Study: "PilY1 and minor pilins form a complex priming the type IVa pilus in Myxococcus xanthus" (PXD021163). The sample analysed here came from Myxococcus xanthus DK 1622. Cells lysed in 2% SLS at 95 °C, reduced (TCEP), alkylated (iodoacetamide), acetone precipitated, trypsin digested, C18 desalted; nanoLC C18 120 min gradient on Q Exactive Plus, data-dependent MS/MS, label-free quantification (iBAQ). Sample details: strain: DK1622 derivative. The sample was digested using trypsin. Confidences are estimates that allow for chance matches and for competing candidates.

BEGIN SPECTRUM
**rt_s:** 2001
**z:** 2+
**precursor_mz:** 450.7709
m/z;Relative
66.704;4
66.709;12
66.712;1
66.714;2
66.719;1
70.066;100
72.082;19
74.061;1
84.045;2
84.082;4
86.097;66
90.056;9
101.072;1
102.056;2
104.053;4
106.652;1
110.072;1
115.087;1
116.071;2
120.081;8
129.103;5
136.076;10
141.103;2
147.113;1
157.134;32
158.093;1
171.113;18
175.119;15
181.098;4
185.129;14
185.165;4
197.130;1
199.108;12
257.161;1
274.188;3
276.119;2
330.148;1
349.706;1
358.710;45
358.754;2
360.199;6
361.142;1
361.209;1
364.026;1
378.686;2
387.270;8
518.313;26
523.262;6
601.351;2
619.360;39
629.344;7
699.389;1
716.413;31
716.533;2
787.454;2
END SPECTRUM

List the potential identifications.
LAPTMLVR (prob. 99%)

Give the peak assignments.
imm P (70.066) | imm V (72.082) | imm T (74.061) | imm L/I (86.097) | imm M (104.053) | a2 (157.134) | y1-NH3 (158.093) | int PT-CO (171.113) | y1 (175.119) | int PT-H2O (181.098) | b2 (185.129) | int PT (199.108) | y2-NH3 (257.161) | y2 (274.188) | int PTM (330.148) | y6-H2O²⁺ (349.706) | y6²⁺ (358.710) | y3 (387.270) | y4 (518.313) | y5-H2O (601.351) | y5 (619.360) | y6-NH3 (699.389) | y6 (716.413) | y7 (787.454)